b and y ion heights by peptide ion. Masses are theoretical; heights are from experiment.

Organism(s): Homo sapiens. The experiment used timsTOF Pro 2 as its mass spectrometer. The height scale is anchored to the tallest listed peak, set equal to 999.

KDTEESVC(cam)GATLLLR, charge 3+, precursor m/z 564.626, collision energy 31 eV
514.371 596 = y4
615.419 394 = y5
686.456 999 = y6
690.294 394 = b6
743.477 403 = y7
782.388 467 = y14++
789.362 678 = b7
903.508 92 = y8
1006.415 559 = b9

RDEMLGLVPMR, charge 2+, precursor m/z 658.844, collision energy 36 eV
272.135 949 = b2
401.178 989 = b3
403.212 706 = y3
702.324 999 = b6
785.470 737 = y7
815.408 222 = b7
914.476 252 = b8
1045.553 999 = y9
1142.570 494 = b10
1160.580 111 = y10

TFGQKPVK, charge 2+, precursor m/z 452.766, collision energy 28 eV
249.123 37 = b2
343.234 343 = y3
434.203 268 = b4
471.329 310 = y4
599.388 347 = y5
656.409 999 = y6
659.351 153 = b6
758.420 206 = b7
803.477 223 = y7

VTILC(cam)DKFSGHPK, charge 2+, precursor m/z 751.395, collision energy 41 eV
244.166 566 = y2
314.207 433 = b3
381.224 377 = y3
438.246 300 = y4
525.278 335 = y5
672.346 692 = y6
702.349 601 = b6
800.441 755 = y7
830.444 356 = b7
915.468 419 = y8
977.512 300 = b8
1064.544 300 = b9
1075.499 999 = y9
1188.583 489 = y10
1258.625 217 = b11
1301.667 335 = y11

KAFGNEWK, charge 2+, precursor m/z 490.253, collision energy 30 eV
333.192 711 = y2
576.278 728 = y4
633.299 559 = y5
647.315 660 = b6
780.367 601 = y6
833.394 271 = b7
851.405 999 = y7

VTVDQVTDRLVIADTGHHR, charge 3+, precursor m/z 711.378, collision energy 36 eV
304.157 537 = y5++
312.178 518 = y2
397.189 666 = y7++
415.219 561 = b4
449.237 395 = y3
506.258 524 = y4
507.764 654 = b9++
543.277 345 = b5
564.306 660 = b10++
607.306 296 = y5
613.841 506 = b11++
637.857 555 = y11++
642.346 537 = b6
670.383 579 = b12++
695.371 789 = y12++
705.901 432 = b13++
722.333 160 = y6
745.895 426 = y13++
793.370 493 = y7
795.429 660 = y14++
842.449 426 = b16++
858.420 302 = b8
859.458 974 = y15++
906.454 308 = y8
916.972 635 = y16++
966.506 684 = y17++
1005.522 253 = y9
1014.521 185 = b9
1017.030 820 = y18++
1118.607 204 = y10
1127.605 999 = b10
1226.674 314 = b11